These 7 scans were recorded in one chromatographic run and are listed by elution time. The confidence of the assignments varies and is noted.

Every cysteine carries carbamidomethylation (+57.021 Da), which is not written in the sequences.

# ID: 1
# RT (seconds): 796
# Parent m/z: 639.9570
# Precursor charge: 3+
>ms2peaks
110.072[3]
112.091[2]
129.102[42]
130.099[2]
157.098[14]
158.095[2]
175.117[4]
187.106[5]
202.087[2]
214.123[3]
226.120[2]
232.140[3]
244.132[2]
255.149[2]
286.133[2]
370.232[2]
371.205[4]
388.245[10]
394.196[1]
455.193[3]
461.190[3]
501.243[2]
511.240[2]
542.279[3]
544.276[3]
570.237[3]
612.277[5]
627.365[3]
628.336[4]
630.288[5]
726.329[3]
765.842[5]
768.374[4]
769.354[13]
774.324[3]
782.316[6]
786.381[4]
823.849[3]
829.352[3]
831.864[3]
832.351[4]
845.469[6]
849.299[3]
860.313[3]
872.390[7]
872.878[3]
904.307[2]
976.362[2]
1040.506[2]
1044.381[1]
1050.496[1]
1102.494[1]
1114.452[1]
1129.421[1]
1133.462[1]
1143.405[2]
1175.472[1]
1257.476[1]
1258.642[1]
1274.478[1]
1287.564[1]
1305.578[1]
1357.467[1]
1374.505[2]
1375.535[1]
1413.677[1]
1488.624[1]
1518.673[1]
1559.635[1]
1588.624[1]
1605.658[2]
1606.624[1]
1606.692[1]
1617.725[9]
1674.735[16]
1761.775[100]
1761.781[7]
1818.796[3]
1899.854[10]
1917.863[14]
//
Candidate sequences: unknown

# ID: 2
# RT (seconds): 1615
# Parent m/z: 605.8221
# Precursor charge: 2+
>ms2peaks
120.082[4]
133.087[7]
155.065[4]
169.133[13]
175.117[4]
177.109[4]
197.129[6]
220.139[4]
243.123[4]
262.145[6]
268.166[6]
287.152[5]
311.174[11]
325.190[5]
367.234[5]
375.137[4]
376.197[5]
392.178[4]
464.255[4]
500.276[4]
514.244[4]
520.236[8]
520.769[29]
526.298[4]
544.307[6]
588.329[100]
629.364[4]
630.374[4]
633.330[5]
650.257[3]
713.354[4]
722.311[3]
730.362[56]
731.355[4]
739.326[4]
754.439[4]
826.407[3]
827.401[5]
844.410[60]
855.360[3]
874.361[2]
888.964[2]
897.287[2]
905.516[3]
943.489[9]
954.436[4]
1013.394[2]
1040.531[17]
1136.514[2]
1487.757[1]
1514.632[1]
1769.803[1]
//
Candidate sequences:
1. VPAVGASPDEIR - 0.35
Annotation:
844.410  y8
169.133  a2
943.489  y9
197.129  b2
268.166  b3
827.401  y8-NH3
325.190  internal PAVG
367.234  b4
175.117  y1
826.407  y8-H2O

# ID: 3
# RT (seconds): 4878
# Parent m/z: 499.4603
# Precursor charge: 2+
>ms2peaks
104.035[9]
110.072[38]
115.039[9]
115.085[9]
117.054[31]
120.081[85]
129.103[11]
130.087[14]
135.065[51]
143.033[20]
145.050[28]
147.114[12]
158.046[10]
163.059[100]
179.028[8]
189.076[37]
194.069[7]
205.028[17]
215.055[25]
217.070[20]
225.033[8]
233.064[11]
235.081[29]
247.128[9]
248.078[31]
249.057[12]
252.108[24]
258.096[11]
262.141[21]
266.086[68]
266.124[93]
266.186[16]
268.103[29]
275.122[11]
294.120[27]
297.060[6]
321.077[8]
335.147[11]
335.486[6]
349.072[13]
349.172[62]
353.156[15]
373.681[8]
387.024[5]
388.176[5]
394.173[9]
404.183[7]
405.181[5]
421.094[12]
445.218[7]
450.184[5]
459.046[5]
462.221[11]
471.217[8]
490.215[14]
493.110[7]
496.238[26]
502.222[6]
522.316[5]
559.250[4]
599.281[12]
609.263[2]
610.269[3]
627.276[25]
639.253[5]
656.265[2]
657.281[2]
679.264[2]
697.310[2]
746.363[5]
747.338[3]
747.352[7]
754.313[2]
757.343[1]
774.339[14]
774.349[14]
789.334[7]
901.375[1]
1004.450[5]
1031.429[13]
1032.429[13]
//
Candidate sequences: unidentified

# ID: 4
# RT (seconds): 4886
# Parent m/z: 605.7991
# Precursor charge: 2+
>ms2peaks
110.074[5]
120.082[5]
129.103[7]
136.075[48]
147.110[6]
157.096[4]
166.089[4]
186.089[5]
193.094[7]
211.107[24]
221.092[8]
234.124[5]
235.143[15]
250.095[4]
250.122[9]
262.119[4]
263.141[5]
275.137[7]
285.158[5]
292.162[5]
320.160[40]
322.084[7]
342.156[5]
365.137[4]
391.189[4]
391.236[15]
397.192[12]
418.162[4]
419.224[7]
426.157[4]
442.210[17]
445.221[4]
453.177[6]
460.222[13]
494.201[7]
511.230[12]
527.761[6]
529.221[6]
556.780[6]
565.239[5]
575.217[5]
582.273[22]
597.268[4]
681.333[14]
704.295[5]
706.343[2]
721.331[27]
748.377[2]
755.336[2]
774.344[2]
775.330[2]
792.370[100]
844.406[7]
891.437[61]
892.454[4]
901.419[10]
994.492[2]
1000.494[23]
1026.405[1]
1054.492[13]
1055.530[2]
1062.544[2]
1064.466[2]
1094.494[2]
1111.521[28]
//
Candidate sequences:
1. VGGAIY[+79.9663]FLYK - 0.30
Annotation:
136.075  imm(Y)
1111.521  y9
1054.492  y8
901.419  b8
129.103  a2
147.110  y1
527.761  y8++
120.082  imm(F)
285.158  b4
292.162  y2-H2O
157.096  b2
1064.466  b9
1094.494  y9-NH3

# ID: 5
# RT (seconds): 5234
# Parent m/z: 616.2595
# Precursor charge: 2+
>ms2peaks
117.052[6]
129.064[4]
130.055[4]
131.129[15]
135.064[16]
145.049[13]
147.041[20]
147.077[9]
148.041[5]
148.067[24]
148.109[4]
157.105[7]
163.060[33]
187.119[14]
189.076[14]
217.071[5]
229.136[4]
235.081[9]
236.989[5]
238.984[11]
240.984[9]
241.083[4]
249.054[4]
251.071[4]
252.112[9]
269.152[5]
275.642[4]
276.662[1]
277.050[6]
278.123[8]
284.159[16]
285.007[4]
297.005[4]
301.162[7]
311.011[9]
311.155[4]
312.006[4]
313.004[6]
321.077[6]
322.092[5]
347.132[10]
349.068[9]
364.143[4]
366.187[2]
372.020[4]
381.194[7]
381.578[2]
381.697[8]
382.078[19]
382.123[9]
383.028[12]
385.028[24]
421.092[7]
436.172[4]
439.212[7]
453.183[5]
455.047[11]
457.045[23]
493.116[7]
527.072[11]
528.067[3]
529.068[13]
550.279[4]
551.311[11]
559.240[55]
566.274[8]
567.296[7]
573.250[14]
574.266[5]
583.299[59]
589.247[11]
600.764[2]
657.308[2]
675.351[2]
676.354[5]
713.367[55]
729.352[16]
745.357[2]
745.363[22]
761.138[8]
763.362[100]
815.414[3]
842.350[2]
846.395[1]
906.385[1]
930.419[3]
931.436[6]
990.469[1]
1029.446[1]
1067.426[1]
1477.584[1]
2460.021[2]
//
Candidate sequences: unknown

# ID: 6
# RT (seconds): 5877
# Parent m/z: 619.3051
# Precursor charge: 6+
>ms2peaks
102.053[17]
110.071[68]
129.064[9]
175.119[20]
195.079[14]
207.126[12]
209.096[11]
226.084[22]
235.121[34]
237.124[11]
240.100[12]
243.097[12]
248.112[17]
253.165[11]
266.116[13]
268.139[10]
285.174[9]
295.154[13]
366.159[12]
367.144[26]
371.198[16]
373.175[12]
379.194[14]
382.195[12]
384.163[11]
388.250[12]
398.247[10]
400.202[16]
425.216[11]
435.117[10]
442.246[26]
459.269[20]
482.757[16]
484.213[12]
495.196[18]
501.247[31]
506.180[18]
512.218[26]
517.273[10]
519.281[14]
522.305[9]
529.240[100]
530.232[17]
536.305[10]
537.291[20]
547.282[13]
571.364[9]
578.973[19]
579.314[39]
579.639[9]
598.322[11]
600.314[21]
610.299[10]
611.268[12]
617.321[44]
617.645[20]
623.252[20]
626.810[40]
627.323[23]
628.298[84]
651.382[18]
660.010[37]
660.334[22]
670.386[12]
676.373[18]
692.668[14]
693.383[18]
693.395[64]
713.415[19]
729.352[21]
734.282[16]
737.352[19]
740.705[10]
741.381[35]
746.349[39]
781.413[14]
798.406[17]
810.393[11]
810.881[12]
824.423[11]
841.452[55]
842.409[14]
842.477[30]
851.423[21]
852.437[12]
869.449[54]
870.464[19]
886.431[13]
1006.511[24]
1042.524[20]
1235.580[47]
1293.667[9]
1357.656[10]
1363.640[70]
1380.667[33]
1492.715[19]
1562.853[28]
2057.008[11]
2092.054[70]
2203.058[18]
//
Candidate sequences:
1. DVWQVVEDFLMEEQFSTLSQYILIHLDEQR - 0.55
Annotation:
529.240  b4
628.298  b5
110.071  imm(H)
501.247  a4
512.218  b4-NH3
660.334  y5
600.314  a5
175.119  y1
1492.715  y24++
102.053  imm(E)
610.299  b5-H2O
740.705  y18+++

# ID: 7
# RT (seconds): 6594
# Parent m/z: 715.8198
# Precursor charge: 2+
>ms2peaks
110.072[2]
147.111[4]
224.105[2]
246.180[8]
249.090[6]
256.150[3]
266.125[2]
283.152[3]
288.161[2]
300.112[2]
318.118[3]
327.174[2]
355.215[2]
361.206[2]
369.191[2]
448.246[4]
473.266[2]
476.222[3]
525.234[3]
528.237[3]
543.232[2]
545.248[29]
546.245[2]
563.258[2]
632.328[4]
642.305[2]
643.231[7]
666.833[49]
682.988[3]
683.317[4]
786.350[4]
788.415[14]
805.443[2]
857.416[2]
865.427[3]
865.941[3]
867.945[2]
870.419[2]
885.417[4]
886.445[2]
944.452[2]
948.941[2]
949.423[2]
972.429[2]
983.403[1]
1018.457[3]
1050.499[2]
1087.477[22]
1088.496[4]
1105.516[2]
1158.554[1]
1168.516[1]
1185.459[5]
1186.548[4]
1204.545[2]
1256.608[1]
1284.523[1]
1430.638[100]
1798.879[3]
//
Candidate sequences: unknown

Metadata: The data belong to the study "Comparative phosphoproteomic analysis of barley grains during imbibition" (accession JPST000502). The peptides result from digestion with trypsin. The instrument in this experiment was TripleTOF 5600.